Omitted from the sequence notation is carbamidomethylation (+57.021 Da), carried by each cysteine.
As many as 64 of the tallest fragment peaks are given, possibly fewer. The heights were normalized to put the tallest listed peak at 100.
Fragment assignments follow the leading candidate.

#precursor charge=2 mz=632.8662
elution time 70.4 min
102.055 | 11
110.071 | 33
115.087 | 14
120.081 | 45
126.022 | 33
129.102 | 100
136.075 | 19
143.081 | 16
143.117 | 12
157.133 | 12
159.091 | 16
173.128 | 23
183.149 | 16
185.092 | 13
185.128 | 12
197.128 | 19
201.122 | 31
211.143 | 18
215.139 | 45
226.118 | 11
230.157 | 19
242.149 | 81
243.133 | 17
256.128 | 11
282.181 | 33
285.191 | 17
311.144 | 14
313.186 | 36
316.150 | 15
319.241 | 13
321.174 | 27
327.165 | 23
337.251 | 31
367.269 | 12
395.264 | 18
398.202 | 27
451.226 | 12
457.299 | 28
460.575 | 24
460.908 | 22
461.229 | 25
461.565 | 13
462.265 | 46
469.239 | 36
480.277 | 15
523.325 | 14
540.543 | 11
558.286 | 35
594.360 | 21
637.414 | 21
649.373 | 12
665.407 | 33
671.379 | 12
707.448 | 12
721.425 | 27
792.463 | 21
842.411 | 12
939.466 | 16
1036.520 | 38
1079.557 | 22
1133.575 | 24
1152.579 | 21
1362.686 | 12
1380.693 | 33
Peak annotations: y6+ at 461.229, y7+ at 558.286, y8+ at 671.379, b3+ at 242.149, b4+ at 313.186, b6+ at 523.325, b7+ at 594.360, b8+ at 707.448, y2-H2O+ at 143.081, a4+ at 285.191
ID: GALAPLAIPSAAAAA (0.90)
Mods: none | Calculated mass: 1263.7187 Da | Mass error: -0.7 ppm | Explained intensity: 18% | Taxon: Mus musculus | Observed mass: 1263.718 Da | Order taken from the database: G1-L3, P5-L6, S10-A15

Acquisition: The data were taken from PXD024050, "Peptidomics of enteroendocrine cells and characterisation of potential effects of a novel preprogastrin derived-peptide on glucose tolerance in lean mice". Taxonomy: Mus musculus. Peptidomics of mouse enteroendocrine cells (FACS-purified NeuroD1/YFP-positive cells), gastrointestinal tissue and primary intestinal culture supernatants to identify novel gut-derived peptides. Designs include regional comparison along the gut, basal versus forskolin/IBMX/glucose-stimulated secretion, and lean versus high fat diet-fed mice. Selected candidate peptides were then tested in vivo for effects on glucose tolerance. The peptides were not produced by a protease digestion step. Measurements were performed with Q Exactive as the instrument.